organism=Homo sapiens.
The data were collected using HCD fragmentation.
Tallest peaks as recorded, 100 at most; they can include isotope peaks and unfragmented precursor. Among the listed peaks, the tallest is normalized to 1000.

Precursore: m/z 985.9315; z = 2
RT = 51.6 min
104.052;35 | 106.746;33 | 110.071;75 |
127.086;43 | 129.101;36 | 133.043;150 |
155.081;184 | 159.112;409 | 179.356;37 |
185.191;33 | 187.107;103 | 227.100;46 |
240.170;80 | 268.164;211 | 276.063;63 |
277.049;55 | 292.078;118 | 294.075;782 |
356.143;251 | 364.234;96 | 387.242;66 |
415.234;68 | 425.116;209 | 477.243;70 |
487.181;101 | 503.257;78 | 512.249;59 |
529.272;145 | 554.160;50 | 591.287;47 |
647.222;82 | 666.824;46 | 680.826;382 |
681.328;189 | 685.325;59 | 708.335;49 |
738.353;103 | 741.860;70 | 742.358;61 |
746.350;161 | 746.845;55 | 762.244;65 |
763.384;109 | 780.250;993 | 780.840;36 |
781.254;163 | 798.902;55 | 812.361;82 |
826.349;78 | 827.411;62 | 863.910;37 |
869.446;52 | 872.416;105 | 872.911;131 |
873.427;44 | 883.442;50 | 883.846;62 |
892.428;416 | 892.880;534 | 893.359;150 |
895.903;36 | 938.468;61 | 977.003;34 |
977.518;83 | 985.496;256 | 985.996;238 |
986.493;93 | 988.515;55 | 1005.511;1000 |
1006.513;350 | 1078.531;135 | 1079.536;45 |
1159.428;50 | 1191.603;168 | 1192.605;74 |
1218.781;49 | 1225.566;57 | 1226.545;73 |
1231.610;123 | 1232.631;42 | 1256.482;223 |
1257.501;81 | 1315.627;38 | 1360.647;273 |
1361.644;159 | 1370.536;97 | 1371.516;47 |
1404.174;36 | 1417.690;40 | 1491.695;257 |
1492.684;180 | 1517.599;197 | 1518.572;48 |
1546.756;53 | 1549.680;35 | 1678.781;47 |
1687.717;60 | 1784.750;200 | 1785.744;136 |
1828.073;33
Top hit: SVPGIFNPHEIPEEMC[Carbamidomethyl]D
Reliability: 99%
Modifications: carbamidomethylation on C16
Chemical formula: C85H127N21O29S2
Theoretical neutral mass: 1969.8550 Da
Mass error: -3.3 ppm
Intensity explained: 44%
Cleavages seen: 11 of 16
Observed mass: 1969.848 Da
Annotated peaks:
y2: 294.08
y3: 425.12
y4: 554.16
y6: 780.25
y9: 1159.43
y10: 1256.48
y11: 1370.54
y12: 1517.60
y14: 1687.72
y15: 1784.75
y15++: 892.88
b2: 187.11
b10: 1078.53
b11: 1191.60
b13: 1417.69
b14: 1546.76
y2-H2O: 276.06
y6-H2O: 762.24
a2: 159.11
int(PGI): 268.16
int(PEE): 356.14
int(PGIF): 415.23
int(PHEI): 477.24
int(PEEM): 487.18
int(PGIFN): 529.27
imm. M: 104.05
imm. H: 110.07
imm. C(cam): 133.04
y6 M+1: 781.25
b10 M+1: 1079.54
b11 M+1: 1192.61
y15 M+1: 1785.74